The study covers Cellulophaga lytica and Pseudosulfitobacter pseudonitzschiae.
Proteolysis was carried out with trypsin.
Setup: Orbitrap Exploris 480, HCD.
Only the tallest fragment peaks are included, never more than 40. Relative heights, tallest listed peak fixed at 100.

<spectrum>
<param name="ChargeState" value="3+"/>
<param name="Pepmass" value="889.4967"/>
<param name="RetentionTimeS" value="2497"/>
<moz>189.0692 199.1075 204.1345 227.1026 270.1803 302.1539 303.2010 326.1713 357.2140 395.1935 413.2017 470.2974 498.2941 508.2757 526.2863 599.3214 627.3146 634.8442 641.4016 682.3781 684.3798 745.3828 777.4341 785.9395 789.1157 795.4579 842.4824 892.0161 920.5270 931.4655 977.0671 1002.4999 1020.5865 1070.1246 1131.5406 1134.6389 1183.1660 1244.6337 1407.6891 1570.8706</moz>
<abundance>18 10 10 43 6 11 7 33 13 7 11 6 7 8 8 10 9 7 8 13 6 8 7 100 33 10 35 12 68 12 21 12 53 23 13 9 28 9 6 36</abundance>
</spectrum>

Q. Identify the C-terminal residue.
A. That is lysine (K).

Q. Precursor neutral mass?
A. (m/z − 1.00728) × 3 = 2665.468 Da.

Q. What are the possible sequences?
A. MGLPEVSLGVIPGYGGTQRLPQLVGK [99%]

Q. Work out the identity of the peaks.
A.
m/z 189.0692: b2
m/z 199.1075: int(PE-CO)
m/z 204.1345: y2
m/z 227.1026: int(PE)
m/z 270.1803: int(LGV)
m/z 302.1539: b3
m/z 303.2010: y3
m/z 326.1713: int(PEV)
m/z 357.2140: int(VSLG)
m/z 413.2017: int(PEVS)
m/z 526.2863: int(PEVSL)
m/z 599.3214: a6
m/z 627.3146: b6
m/z 641.4016: y6
m/z 785.9395: y15++
m/z 789.1157: y23+++
m/z 842.4824: y16++
m/z 892.0161: y17++
m/z 920.5270: y18++
m/z 977.0671: y19++
m/z 1020.5865: y20++
m/z 1070.1246: y21++
m/z 1134.6389: y22++
m/z 1183.1660: y23++
m/z 1570.8706: y15
Likely also present: AVAEYLEAWDVNREI, 2+, precursor 889.45. Ions: y6 745.3828, y7 931.4655, y8 1002.4999, y9 1131.5406, y10 1244.6337, y11 1407.6891